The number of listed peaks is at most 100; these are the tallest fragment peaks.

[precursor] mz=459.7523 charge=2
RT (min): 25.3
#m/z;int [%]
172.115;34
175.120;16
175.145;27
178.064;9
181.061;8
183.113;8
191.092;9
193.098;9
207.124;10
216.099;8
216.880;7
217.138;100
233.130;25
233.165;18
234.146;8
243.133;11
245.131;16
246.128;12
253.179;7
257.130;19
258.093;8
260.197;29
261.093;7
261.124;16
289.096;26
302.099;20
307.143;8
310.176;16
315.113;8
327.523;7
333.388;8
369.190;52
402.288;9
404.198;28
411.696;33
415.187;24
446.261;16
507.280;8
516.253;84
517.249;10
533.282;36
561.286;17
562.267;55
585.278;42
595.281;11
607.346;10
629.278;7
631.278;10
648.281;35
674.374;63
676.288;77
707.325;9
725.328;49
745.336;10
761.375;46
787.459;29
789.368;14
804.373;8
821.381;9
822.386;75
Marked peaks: y2 +IK at 260.197, y4 +GE at 446.261, y5 +D at 561.286, y6 +L at 674.374, y7 +L at 787.459, b2 +ML at 245.131, a2 at 217.138
Assignment: MLLDGEIK - 0.99
PTMs: none; Monoisotopic mass: 917.4892 Da; Matched intensity: 19%; Bond coverage: 5 of 7; Order taken from the database: G5-E6, I7-K8

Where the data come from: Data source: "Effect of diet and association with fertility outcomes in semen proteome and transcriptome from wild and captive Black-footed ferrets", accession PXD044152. Organism: Mustela nigripes. Sample conditions: material: semen (pooled by diet group); method: C18 nanoLC 60 min, Orbitrap Exploris 480, data-dependent acquisition. The protease used was trypsin.